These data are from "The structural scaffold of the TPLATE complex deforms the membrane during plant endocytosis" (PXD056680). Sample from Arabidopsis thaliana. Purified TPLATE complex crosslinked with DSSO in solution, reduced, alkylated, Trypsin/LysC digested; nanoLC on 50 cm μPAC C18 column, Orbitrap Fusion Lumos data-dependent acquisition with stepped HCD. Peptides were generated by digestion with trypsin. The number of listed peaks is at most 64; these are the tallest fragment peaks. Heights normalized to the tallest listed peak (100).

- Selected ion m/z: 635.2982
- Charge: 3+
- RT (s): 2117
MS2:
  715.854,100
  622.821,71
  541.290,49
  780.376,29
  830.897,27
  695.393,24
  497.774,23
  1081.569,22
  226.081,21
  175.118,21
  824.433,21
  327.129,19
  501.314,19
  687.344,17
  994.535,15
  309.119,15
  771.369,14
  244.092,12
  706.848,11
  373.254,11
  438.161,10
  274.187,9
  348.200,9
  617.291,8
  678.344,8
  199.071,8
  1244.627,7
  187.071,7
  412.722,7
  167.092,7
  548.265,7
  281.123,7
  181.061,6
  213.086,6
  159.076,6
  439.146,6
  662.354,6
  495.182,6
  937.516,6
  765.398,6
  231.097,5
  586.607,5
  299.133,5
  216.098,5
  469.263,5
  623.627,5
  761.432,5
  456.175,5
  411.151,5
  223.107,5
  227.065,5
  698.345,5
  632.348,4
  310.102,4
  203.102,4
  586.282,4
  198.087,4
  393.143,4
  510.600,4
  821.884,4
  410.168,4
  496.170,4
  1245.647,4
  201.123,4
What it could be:
* ENTEGEYSGLEH[Carbamidomethyl]QVVR (very likely, 90%)
Molecular formula: C79H122N24O31 | Monoisotopic mass: 1902.8708 Da | Share of listed intensity explained: 78% | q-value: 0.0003 | Observed mass: 1902.873 Da
Matched peaks: 159.076: internal-EG-CO, 175.118: y1, 187.071: internal-EG, 203.102: internal-TE-CO, 213.086: internal-TE-H2O, 216.098: a2, 226.081: b2-H2O, 227.065: b2-NH3, 231.097: internal-TE, 244.092: b2, 274.187: y2, 327.129: b3-H2O, 348.200: y5²⁺, 373.254: y3, 412.722: y6²⁺, 456.175: b4-H2O, 469.263: y7²⁺, 497.774: y8²⁺, 501.314: y4, 541.290: y9²⁺, 622.821: y10²⁺, 687.344: y11²⁺, 695.393: y5, 706.848: y12-H2O²⁺, 715.854: y12²⁺, 771.369: y13-H2O²⁺, 780.376: y13²⁺, 824.433: y6, 830.897: y14²⁺, 937.516: y7, 994.535: y8, 1081.569: y9, 1244.627: y10